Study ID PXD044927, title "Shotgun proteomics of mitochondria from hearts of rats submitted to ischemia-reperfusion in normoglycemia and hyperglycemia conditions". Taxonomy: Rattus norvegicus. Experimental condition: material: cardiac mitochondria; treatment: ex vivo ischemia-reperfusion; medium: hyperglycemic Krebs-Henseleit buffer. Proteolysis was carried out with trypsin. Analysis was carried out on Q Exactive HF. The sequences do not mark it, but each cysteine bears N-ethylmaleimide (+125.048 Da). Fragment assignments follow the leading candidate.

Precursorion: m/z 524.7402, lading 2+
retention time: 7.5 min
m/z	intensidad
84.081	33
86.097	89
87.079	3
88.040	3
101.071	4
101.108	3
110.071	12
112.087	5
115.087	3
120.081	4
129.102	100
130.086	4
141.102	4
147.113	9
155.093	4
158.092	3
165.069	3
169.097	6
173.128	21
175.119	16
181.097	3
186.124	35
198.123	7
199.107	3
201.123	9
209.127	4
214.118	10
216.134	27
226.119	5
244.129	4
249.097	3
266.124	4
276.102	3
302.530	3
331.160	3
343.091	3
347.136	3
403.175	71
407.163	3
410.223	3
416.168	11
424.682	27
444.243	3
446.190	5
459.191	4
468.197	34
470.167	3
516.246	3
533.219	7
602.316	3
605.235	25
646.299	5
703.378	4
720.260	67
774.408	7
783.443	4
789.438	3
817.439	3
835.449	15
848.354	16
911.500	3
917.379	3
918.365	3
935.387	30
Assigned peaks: y_1 +R (175.12); y_2 +C (403.18); y_4 +SD (605.24); y_5 +D (720.26); y_6 +K (848.35); y_6++ (424.68); y_7 +S (935.39); y_7++ (468.20); b_2 +IS (201.12); b_4 +KD (444.24); b_6 +SD (646.30); y_1-NH3 (158.09); y_6-NH3++ (416.17); y_7-H2O (917.38); y_7-NH3 (918.37); y_7-H2O++ (459.19); a_2 (173.13); int. SK-H2O (198.12); int. SK (216.13); int. KD (244.13); int. SKD (331.16); int. KDSD (446.19); immonium K-NH3 (84.08); immonium L/I (86.10); immonium D (88.04); immonium K (101.11); immonium R-NH3 (112.09)
Suggested sequence: ISKDSDCR
Probability: 99%
Modified residues: only the fixed ones
Formula: C41H69N13O17S
Error: +0.3 ppm
Intensity explained: 64%
Taxon: Rattus norvegicus
Observed mass: 1047.466 Da
Residues whose order the peaks leave open: S5-D6